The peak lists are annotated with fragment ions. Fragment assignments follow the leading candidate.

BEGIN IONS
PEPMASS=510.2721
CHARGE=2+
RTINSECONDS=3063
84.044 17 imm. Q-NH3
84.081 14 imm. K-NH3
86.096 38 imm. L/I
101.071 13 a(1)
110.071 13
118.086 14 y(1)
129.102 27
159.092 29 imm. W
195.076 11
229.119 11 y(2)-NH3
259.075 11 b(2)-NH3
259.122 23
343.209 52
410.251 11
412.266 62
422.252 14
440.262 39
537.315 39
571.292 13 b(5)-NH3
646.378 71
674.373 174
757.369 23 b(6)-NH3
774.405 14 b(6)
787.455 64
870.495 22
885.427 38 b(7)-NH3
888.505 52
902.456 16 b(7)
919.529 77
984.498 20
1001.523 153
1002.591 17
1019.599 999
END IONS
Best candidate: QM[Oxidation]IKAWQV
How sure: 0.90
Other possibilities: none
Mods: oxidation on M2
Molecular formula: C46H74N12O12S
Share of listed intensity explained: 11%
Backbone bonds with an ion: 2 of 7
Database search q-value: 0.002
Taxon: Homo sapiens
Measured neutral mass: 1018.530 Da
Stretches of unproven order: Q1-W6

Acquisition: Species sampled: Homo sapiens. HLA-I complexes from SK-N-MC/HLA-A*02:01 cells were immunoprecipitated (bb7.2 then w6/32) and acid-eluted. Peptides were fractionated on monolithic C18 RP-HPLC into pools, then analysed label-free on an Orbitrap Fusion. Experimental condition: run type: fraction series; strain: SK-N-MC expressing HLA-A*02:01; material: cells; health: Ewing sarcoma; treatment: untreated; extract: HLA class I peptides (bb7.2 immunoprecipitation); fraction: 2. Enzyme: none (no digestion step). The instrument in this experiment was Orbitrap Fusion.